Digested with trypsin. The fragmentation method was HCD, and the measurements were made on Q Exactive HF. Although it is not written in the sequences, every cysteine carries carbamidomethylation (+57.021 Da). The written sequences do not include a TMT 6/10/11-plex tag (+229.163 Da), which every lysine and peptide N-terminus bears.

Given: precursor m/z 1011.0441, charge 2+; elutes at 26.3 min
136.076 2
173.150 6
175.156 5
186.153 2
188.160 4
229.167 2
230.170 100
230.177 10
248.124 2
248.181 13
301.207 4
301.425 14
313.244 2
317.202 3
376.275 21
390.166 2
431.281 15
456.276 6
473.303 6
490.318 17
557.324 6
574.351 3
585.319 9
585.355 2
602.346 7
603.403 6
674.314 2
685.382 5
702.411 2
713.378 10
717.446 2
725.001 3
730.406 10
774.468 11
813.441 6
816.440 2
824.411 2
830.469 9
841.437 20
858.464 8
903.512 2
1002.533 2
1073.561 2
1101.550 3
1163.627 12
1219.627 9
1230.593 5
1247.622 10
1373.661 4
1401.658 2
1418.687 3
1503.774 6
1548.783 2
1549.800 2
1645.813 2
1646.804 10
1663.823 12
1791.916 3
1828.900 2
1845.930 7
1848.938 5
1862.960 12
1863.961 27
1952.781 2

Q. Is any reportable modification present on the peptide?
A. No, there is none to report.

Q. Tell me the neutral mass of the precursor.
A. A neutral mass of 2020.074 Da follows from (m/z − 1.00728) × 2.

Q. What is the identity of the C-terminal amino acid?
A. Lysine (K).

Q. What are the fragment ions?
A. y1 +K (376.275), y2 +N (490.318), y3 +I (603.403), y4 +N (717.446), y5 +G (774.468), y6 +E (903.512), y8 +PY (1163.627), y11 +EQQ (1548.783), b1 +S (317.202), b2 +R (473.303), b3 +E (602.346), b4 +Q (730.406), b5 +Q (858.464), b8 +PYE (1247.622), b10 +GN (1418.687), b12 +IN (1645.813), b2-NH3 (456.276), b3-NH3 (585.319), b4-NH3 (713.378), b5-NH3 (841.437), b7-NH3 (1101.550), b8-NH3 (1230.593), b10-NH3 (1401.658), a3 (574.351), a4 (702.411), a5 (830.469), a8 (1219.627), prec-NH3^2+ (1002.533), internal-PYE (390.166), internal-PYEGNI (674.314), immonium Y (136.076), intact tag (230.170)

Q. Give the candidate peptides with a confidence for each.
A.
1) SREQQPYEGNINK - 0.99

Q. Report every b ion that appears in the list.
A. b1, b2, b3, b4, b5, b8, b10 and b12.

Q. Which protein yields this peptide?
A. Leucine-rich repeat-containing protein 7 (Lrrc7, Q80TE7), residues 1343 to 1355.

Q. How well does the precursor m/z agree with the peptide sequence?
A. The m/z should be 1011.0445 in theory, so the error is -0.3 ppm.